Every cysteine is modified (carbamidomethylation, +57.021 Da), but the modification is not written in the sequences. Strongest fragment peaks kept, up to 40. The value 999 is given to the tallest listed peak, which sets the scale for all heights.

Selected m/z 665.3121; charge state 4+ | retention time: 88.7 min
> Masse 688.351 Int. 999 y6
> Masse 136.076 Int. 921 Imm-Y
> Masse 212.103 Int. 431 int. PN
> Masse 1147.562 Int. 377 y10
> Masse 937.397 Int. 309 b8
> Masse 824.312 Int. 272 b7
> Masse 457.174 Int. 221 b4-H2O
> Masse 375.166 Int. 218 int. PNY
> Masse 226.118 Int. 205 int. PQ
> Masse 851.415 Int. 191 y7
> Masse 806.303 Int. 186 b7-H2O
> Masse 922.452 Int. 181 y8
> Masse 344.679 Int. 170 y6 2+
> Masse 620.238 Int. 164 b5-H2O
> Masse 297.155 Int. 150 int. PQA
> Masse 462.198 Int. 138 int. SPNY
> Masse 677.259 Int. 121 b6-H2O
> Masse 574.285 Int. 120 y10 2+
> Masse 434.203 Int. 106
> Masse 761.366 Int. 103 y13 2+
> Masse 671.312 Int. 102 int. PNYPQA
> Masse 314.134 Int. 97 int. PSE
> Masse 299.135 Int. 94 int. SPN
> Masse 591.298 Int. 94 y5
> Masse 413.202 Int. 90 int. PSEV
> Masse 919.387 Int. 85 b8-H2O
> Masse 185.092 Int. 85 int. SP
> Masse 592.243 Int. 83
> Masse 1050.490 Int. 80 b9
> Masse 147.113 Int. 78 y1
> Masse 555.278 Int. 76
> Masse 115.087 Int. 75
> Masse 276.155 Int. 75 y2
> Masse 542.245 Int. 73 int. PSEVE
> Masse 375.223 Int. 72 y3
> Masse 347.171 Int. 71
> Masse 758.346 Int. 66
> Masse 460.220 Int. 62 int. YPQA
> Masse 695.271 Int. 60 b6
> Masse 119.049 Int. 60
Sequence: EPTM[+15.9949]YGEILSPNYPQAYPSEVEK
ID confidence: 0.99
Precursor error: -0.5 ppm | Intensity explained: 93% | Bonds covered: 13 of 22 | Species: Homo sapiens | Measured neutral mass: 2657.219 Da | Order taken from the database: E1-G6, P11-Y13, P14-Q15, S19-E20

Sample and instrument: Species: Homo sapiens. The sample: extract: depleted plasma, basic reversed-phase peptide fraction; fraction: 7. Method used for fragmentation: HCD.